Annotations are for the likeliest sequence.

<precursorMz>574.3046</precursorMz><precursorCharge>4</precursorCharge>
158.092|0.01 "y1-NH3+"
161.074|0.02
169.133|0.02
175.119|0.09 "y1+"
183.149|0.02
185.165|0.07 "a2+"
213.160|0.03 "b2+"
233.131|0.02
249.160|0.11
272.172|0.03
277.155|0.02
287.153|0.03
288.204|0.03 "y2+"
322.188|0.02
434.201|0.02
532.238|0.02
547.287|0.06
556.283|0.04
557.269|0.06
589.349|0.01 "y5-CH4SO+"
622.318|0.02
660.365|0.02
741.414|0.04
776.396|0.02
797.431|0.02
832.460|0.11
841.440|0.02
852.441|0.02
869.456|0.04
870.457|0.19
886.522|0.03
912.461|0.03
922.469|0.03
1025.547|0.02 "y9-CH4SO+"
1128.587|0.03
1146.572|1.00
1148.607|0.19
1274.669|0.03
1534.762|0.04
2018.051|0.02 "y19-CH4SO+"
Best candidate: IVAVGEHSIDLALADHM[+15.9949]AFLR (toss-up, 60%)
Measured neutral mass: 2293.189 Da

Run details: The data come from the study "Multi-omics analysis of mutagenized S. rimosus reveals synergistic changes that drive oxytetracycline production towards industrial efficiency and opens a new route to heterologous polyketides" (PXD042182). Species sampled: Streptomyces rimosus subsp. rimosus. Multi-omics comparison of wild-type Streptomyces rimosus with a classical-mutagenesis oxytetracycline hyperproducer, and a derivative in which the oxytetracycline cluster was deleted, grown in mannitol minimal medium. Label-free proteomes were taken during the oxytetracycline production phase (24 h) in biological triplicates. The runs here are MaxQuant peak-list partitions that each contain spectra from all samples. Experimental condition: material: cells. Proteins were subjected to digestion with trypsin. Note that the instrument was Q Exactive HF. Note that fragments of known charge are reported as if singly charged.